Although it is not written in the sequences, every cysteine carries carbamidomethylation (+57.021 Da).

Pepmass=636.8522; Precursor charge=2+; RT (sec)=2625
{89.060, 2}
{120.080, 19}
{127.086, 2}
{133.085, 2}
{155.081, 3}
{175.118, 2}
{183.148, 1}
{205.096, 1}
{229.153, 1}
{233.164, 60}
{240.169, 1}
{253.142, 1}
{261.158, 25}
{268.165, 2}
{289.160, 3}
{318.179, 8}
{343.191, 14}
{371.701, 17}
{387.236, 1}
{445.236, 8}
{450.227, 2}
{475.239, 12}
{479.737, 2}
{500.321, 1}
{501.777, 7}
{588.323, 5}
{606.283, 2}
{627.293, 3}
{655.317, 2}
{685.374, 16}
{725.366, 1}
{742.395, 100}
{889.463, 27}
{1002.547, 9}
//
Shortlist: {"NRIFGPIWNR": "near certain, 99%"}
Formula: C59H89N19O13 | Intensity explained: 95% | Order taken from the database: N1-R2
Ions assigned: 120.08: imm. F, 127.09: internal GP-28, 155.08: internal GP, 175.12: y1, 205.10: internal FG, 233.16: internal IF-28, 253.14: b2-18, 261.16: internal IF, 268.17: internal GPI, 289.16: y2, 318.18: internal IFG, 343.19: b6^2, 371.70: y6^2, 445.24: y7^2, 475.24: y3, 501.78: y8^2, 588.32: b5, 685.37: b6, 725.37: y6-17, 742.40: y6, 889.46: y7, 1002.55: y8

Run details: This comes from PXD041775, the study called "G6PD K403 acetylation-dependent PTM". Organism: Homo sapiens. Protein digestion was performed with trypsin. Fragment spectra were generated by HCD and measured on Q Exactive.